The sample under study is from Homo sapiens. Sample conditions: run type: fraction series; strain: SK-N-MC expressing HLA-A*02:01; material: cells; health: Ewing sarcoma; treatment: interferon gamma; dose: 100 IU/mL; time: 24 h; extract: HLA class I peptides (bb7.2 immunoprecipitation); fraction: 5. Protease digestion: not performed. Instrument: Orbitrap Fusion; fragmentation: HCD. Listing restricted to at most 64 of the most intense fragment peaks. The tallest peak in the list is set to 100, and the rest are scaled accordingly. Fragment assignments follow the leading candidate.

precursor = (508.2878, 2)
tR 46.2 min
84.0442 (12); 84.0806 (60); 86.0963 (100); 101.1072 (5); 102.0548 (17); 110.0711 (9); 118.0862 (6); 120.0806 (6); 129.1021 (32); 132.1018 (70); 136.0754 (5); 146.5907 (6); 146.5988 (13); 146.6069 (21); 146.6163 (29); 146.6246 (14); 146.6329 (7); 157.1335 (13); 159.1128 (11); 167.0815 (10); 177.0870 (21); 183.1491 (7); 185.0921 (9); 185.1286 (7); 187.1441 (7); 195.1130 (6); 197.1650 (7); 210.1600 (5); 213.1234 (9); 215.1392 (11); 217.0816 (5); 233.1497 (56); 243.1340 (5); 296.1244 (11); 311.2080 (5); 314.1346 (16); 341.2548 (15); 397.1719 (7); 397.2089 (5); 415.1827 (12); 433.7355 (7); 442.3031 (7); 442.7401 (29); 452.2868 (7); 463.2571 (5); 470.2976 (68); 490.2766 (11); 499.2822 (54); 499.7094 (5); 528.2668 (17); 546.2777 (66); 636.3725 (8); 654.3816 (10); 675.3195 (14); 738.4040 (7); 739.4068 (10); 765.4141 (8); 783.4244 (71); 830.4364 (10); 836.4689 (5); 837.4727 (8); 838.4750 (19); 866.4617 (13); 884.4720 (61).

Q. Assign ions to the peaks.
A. y1+ +L 132.1018, y2+ +T 233.1497, y5+ +PSE 546.2777, y6+ +E 675.3195, b3+ +KVL 341.2548, b4+ +E 470.2976, b6+ +PS 654.3816, b7+ +E 783.4244, b8+ +T 884.4720, b8++ 442.7401, y2-H2O+ 215.1392, y5-H2O+ 528.2668, b2-H2O+ 210.1600, b4-H2O+ 452.2868, b6-H2O+ 636.3725, b7-H2O+ 765.4141, b8-H2O+ 866.4617, b8-H2O++ 433.7355, a1+ 101.1072, a4+ 442.3031, precursor-H2O++ 499.2822, int PS-H2O 167.0815, int PS 185.0921, int SE 217.0816, int LE 243.1340, int EPS-H2O 296.1244, int EPS 314.1346, int PSET 415.1827, imm. E-H2O 84.0442, imm. K-NH3 84.0806, imm. L/I 86.0963, imm. E 102.0548

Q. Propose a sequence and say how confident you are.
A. KVLEPSETL
Reliability: 0.99
Alternative assignments: n/a

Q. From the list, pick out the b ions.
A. b3, b4, b6, b7 and b8.

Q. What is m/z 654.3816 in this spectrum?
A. The ion at m/z 654.3816 is b6+, corresponding to the first 6 residues (KVLEPS), charge 1+.